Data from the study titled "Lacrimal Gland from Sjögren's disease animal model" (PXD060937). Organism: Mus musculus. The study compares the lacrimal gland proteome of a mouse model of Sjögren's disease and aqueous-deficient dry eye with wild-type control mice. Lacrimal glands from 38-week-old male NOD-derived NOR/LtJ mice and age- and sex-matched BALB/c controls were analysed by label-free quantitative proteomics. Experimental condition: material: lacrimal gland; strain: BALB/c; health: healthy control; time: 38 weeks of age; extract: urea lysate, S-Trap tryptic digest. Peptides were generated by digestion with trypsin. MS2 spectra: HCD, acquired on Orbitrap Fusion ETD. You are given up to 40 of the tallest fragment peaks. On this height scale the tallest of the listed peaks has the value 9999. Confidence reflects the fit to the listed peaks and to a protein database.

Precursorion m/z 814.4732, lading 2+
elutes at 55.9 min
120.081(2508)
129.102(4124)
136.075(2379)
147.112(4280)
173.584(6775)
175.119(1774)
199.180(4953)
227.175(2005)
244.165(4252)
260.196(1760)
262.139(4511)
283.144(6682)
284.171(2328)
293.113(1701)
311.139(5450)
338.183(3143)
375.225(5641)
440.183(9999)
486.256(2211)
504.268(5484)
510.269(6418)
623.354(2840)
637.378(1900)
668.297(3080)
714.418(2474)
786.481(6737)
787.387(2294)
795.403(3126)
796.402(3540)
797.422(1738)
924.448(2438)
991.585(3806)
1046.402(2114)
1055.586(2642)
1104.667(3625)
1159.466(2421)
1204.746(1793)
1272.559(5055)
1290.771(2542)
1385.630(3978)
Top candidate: TVHSVLYSSPAILLK
Match confidence: high, 90%
Also possible: none in contention
Formula: C76H126N18O21
Calculated mass: 1626.9345 Da
Error: -1.6 ppm
Bonds covered: 6 of 14
From protein: Polypeptide N-acetylgalactosaminyltransferase 3 (Galnt3, P70419)
Position in protein: 204-218
Taxon: Mus musculus
Ions assigned: y1-18 (129.102); Y immonium (136.075); y1 (147.112); y2 (260.196); b3 (338.183); y13^2 (714.418); y9 (991.585); y10 (1104.667); y12 (1290.771)